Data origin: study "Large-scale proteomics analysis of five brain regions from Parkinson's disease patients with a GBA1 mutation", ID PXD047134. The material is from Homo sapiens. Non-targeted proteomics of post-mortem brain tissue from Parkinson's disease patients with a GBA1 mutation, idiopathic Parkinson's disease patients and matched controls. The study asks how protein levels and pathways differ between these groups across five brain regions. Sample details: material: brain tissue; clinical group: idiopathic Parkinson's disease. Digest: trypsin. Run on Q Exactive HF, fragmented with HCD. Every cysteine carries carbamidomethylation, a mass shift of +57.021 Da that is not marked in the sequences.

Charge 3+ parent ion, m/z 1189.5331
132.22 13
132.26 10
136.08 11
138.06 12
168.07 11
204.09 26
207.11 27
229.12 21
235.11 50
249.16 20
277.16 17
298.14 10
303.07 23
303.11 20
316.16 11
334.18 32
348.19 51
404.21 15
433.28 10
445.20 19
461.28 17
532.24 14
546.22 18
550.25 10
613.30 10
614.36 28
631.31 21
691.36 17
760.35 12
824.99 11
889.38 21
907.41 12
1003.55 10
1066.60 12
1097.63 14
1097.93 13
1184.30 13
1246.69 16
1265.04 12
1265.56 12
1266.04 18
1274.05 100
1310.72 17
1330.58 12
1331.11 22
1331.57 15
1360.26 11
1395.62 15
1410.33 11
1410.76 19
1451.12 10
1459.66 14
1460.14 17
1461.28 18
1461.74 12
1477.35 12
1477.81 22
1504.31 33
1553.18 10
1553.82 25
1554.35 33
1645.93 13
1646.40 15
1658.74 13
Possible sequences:
1) SFVESVEEIPFADDVEDTYDDKTEDSSLQEK, highly likely
PTMs: none | Elemental formula: C153H228N34O64 | Monoisotopic mass: 3565.5632 Da | Share of listed intensity explained: 36% | Cleavages seen: 9 of 30 | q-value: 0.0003 | Protein: [F-actin]-monooxygenase MICAL3 (MICAL3, Q7RTP6) | Taxon: Homo sapiens | Precursor neutral mass: 3565.577 Da
Assignments:
404.21 → y3 +QEK
691.36 → y6 +SSL
1658.74 → y14
1274.05 → y22++
1330.58 → y23++ +I
235.11 → b2 +SF
334.18 → b3 +V
550.25 → b5 +ES
907.41 → b8 +VEE
1266.04 → b22++
1265.04 → y22-H2O++
1451.12 → y25-NH3++
532.24 → b5-H2O
631.31 → b6-H2O
760.35 → b7-H2O
889.38 → b8-H2O
207.11 → a2
546.22 → PFADD internal
136.08 → immonium Y